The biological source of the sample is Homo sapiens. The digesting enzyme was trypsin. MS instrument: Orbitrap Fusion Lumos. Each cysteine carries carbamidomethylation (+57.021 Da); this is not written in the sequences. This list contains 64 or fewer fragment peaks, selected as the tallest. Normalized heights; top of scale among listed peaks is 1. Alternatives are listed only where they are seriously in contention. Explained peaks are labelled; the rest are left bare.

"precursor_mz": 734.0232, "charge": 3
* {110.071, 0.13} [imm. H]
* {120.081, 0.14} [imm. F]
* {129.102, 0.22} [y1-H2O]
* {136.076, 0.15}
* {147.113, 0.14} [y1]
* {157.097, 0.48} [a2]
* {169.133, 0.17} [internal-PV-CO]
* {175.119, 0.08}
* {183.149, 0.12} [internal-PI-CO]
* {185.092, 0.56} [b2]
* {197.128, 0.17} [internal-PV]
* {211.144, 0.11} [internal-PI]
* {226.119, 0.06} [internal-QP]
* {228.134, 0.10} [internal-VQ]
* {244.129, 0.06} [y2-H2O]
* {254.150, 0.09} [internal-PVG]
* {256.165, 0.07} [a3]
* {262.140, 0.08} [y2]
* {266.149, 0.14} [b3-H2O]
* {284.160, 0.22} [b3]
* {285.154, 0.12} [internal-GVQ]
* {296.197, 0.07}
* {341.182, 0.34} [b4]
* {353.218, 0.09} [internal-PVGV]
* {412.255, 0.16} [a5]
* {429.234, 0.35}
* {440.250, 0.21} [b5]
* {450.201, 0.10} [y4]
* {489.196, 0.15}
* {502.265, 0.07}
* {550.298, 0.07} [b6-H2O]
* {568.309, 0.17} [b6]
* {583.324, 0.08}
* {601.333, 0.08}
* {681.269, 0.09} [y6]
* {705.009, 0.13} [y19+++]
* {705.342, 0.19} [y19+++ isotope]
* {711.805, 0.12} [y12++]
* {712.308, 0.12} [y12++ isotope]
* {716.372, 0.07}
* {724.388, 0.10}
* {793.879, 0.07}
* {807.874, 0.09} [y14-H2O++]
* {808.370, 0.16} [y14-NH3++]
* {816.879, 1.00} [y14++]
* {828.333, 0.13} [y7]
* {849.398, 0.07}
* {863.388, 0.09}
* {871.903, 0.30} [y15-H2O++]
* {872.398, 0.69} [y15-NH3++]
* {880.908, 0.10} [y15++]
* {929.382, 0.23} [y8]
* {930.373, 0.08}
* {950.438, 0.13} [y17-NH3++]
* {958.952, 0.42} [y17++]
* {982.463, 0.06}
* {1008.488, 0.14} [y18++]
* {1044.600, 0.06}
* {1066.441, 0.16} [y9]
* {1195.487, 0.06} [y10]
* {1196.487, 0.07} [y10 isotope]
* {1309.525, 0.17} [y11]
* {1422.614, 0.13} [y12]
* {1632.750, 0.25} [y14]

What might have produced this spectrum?
SPVGVQPILNEHTFCAGMS(+27.99)K (90%)